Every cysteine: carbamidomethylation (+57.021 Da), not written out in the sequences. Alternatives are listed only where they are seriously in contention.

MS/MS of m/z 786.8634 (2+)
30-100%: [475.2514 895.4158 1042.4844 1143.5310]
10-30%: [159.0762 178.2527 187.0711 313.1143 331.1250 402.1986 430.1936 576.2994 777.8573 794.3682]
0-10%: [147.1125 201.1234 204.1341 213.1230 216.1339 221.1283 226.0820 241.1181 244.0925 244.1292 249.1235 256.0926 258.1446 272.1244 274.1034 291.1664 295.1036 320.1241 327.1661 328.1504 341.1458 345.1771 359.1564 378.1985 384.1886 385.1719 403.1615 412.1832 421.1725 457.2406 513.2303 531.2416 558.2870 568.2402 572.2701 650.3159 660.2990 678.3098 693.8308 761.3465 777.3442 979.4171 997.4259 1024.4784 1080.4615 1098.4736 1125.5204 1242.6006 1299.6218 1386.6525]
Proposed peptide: DASGVTFTW[Dioxidation]TPSSGK (confidence 90%)
Mods: dioxidation on W9
Intensity explained: 92%
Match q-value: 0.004
Source protein: Immunoglobulin heavy constant alpha 1 (IGHA1, P01876)
Residues: 154-168
Neutral mass: 1571.712 Da
Annotation:
147.1125  y1
159.0762  a2
187.0711  b2
201.1234  internal VT
204.1341  y2
221.1283  internal TF-CO
244.1292  internal SGV
249.1235  internal TF
256.0926  b3-H2O
258.1446  internal GVT
272.1244  internal PSS
274.1034  b3
291.1664  y3
313.1143  b4-H2O
320.1241  internal TW[Dioxidation]
331.1250  b4
345.1771  internal SGVT
378.1985  y4
402.1986  a5
403.1615  internal TW[Dioxidation]T-H2O
412.1832  b5-H2O
421.1725  internal TW[Dioxidation]T
430.1936  b5
457.2406  y5-H2O
475.2514  y5
513.2303  b6-H2O
531.2416  b6
558.2870  y6-H2O
568.2402  internal TFTW[Dioxidation]
572.2701  y10 2+
576.2994  y6
650.3159  y12 2+
660.2990  b7-H2O
678.3098  b7
693.8308  y13 2+
761.3465  b8-H2O
777.3442  y7-NH3
777.8573  precursor-H2O 2+
794.3682  y7
895.4158  y8
979.4171  b9-H2O
997.4259  b9
1024.4784  y9-H2O
1042.4844  y9
1080.4615  b10-H2O
1098.4736  b10
1125.5204  y10-H2O
1143.5310  y10
1242.6006  y11
1299.6218  y12
1386.6525  y13

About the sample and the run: The sample originates from Homo sapiens. Conditions of this sample: run type: pooled QC. Cleavage enzyme: trypsin. Fragmentation by HCD; spectra measured on Orbitrap Fusion Lumos.